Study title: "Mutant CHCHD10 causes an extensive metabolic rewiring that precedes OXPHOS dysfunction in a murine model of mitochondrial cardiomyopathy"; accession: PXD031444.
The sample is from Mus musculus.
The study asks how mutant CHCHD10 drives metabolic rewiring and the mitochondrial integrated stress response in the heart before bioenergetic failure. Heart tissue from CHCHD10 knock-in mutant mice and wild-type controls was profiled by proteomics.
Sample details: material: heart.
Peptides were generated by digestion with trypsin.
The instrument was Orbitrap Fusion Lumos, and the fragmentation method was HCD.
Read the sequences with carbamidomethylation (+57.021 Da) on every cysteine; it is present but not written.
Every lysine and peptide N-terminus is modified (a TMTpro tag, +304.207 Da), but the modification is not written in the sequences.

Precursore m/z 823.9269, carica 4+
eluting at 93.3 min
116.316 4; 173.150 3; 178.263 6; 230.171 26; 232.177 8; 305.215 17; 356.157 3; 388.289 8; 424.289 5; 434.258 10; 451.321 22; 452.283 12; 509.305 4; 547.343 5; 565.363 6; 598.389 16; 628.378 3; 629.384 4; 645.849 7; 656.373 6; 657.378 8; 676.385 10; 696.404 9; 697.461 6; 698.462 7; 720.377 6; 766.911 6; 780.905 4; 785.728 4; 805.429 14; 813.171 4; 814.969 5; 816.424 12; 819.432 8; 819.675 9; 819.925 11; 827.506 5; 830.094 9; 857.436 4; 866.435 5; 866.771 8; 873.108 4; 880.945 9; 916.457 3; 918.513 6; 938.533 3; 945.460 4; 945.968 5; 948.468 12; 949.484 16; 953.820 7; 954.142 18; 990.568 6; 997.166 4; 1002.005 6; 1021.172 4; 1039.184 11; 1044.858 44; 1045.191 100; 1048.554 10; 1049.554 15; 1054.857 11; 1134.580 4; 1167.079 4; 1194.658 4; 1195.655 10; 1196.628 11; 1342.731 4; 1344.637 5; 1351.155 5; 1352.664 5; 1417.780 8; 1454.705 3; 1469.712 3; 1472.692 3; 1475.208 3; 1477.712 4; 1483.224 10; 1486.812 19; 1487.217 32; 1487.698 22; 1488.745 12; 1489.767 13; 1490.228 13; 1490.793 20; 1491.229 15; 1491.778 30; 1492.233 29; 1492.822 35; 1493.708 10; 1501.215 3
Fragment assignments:
305.215 intact tag
434.258 b1
451.321 y1
547.343 b2
565.363 y2
645.849 b8^2+
676.385 b3
696.404 y3
720.377 y17^3+
766.911 b10^2+
780.905 y12^2+
805.429 b4
816.424 y13^2+
819.432 parent-H2O^4+
819.675 parent-NH3^4+
819.925 parent-NH3^4+ 13C
830.094 y20^3+
873.108 y21^3+
880.945 y14^2+
918.513 b5
945.460 y15^2+
945.968 y15^2+ 13C
953.820 y23^3+
1002.005 y16^2+
1134.580 b7
Sequences that fit:
1. ELEEISERLEEAGGATSVQIEMNK plus a sodium ion in place of a proton (+21.982 Da), site not determined (good, 90%)
Neutral mass: 3291.678 Da